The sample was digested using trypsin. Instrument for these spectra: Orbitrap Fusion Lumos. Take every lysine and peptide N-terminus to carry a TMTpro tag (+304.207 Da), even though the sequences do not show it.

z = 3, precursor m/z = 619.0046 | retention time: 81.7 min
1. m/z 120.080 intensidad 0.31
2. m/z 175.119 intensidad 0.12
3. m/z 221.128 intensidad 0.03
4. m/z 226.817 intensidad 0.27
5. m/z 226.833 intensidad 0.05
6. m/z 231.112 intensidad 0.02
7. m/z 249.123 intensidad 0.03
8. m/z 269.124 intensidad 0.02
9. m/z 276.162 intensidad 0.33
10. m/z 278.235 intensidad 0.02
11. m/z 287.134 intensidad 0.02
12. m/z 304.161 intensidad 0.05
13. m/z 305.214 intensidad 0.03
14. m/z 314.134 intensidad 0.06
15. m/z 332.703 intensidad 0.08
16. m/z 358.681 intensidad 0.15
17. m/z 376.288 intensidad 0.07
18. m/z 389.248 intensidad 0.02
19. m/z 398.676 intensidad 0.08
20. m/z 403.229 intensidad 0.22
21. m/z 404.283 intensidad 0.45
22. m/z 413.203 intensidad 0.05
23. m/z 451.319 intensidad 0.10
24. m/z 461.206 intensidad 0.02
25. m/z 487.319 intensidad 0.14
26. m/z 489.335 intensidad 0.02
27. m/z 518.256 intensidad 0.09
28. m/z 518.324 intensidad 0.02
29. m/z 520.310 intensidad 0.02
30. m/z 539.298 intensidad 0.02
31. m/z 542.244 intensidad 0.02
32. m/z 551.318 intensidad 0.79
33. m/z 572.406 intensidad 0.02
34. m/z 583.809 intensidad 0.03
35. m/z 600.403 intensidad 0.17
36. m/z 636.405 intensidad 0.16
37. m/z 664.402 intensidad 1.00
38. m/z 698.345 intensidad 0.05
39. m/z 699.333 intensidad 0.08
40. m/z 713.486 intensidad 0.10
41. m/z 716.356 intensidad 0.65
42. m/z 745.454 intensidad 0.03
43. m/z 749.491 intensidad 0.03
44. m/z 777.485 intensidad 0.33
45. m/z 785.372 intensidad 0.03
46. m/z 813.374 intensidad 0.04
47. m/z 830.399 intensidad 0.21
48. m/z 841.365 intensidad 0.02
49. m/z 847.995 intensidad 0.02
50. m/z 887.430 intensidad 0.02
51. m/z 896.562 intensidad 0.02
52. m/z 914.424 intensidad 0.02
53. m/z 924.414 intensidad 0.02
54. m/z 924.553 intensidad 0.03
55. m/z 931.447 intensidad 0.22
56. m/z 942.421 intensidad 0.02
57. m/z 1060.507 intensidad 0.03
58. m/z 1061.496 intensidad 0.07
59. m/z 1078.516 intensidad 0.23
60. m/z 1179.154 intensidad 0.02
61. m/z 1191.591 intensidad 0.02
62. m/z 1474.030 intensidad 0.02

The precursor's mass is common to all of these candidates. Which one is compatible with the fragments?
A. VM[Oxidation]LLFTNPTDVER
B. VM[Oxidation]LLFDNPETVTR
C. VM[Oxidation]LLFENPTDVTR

Answer: A

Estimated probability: 99%
Marked peaks:
* 120.080 = F immonium
* 175.119 = y1+
* 221.128 = internal-FT-CO
* 231.112 = internal-FT-H2O
* 249.123 = internal-FT
* 287.134 = y2-NH3+
* 304.161 = y2+
* 305.214 = tag ion
* 314.134 = internal-PTD
* 358.681 = y6++
* 376.288 = a1+
* 403.229 = y3+
* 404.283 = b1+
* 413.203 = internal-PTDV
* 487.319 = b2-CH4SO+
* 518.256 = y4+
* 542.244 = internal-PTDVE
* 551.318 = b2+
* 600.403 = b3-CH4SO+
* 636.405 = a3+
* 664.402 = b3+
* 698.345 = y6-H2O+
* 699.333 = y6-NH3+
* 713.486 = b4-CH4SO+
* 716.356 = y6+
* 749.491 = a4+
* 777.485 = b4+
* 813.374 = y7-NH3+
* 830.399 = y7+
* 896.562 = a5+
* 914.424 = y8-NH3+
* 924.553 = b5+
* 931.447 = y8+
* 1060.507 = y9-H2O+
* 1061.496 = y9-NH3+
* 1078.516 = y9+
* 1191.591 = y10+